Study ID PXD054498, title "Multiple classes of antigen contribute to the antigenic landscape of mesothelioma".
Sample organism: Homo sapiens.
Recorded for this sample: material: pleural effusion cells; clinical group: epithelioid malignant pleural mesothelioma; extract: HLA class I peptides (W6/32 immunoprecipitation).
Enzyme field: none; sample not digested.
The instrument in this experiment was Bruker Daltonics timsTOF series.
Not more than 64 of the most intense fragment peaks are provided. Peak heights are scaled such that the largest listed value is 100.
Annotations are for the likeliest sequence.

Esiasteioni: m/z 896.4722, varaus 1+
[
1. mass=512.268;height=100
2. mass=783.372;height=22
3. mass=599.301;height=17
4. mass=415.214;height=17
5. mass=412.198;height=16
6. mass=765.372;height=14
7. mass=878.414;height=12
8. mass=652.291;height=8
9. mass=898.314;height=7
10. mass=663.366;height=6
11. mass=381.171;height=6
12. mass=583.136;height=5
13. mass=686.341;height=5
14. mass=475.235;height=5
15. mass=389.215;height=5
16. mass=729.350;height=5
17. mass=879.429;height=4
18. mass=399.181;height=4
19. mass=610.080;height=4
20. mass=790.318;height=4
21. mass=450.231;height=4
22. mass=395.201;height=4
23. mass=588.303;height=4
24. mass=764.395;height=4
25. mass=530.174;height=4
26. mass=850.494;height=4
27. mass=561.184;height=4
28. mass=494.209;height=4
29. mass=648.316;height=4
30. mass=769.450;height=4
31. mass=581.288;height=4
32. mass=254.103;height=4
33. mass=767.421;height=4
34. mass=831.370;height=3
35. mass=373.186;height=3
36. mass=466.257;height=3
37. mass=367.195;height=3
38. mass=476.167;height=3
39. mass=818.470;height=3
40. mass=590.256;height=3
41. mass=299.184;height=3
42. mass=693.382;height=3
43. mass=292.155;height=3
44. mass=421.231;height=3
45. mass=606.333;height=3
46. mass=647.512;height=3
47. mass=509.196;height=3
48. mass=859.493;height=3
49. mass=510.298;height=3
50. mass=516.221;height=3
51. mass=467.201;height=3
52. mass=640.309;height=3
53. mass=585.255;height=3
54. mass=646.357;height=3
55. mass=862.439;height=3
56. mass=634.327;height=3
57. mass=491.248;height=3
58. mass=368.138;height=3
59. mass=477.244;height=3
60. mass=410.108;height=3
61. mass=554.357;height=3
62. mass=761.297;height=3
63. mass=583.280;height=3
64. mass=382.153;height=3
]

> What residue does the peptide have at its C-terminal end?
Leucine or isoleucine [L/I].

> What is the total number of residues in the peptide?
Peptide length = 9 residues.

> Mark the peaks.
367.195 [b4-H2O] | 381.171 [int PPDA] | 415.214 [y4] | 512.268 [y5] | 581.288 [y6-H2O] | 599.301 [y6] | 686.341 [y7] | 765.372 [b8] | 783.372 [y8] | 879.429 [precursor-NH3]

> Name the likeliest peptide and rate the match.
1. LPSSPPDAL: 99%

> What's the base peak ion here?
m/z 512.268 is assigned as y5, that is, the last 5 residues (PPDAL), charge 1+.